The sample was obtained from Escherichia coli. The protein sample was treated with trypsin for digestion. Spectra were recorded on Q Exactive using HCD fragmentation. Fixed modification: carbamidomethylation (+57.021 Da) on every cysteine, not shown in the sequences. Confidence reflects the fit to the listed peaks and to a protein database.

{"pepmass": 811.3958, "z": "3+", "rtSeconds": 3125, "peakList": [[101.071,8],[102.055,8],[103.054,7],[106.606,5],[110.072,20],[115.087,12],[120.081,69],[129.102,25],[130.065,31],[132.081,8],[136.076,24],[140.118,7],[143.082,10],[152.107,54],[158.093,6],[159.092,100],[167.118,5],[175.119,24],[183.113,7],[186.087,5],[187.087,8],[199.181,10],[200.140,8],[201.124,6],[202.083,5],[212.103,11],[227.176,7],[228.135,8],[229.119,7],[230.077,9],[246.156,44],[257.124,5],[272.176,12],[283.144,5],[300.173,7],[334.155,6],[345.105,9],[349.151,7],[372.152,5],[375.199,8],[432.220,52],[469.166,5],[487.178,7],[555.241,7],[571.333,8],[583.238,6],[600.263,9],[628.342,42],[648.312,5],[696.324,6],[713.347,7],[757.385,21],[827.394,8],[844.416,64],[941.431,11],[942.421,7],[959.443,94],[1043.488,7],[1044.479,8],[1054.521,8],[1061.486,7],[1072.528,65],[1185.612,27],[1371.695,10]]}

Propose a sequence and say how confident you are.
  AANDDLLNSFWLLDSEK[Crotonyl]GEAR [near certain, 99%]

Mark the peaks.
175.119 is y1, 246.156 is y2, 375.199 is y3, 432.220 is y4, 628.342 is y5, 757.385 is y6, 844.416 is y7, 959.443 is y8, 1072.528 is y9, 1185.612 is y10, 1371.695 is y11, 143.082 is b2, 257.124 is b3, 372.152 is b4, 487.178 is b5, 600.263 is b6, 713.347 is b7, 827.394 is b8, 1061.486 is b10, 158.093 is y1-NH3, 941.431 is y8-H2O, 942.421 is y8-NH3, 1054.521 is y9-H2O, 469.166 is b5-H2O, 583.238 is b6-NH3, 696.324 is b7-NH3, 1043.488 is b10-H2O, 115.087 is a2, 186.087 is int(AN), 199.181 is int(LL-CO), 200.140 is int(LN-CO), 201.124 is int(DL-CO), 202.083 is int(NS), 227.176 is int(LL), 228.135 is int(LN), 229.119 is int(DL), 230.077 is int(ND), 272.176 is int(WL-CO), 300.173 is int(WL), 334.155 is int(FW), 345.105 is int(NDD), 349.151 is int(NSF), 102.055 is E immonium, 120.081 is F immonium, 159.092 is W immonium

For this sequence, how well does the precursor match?
The deviation from the calculated m/z of 811.3958 is 0.0 ppm.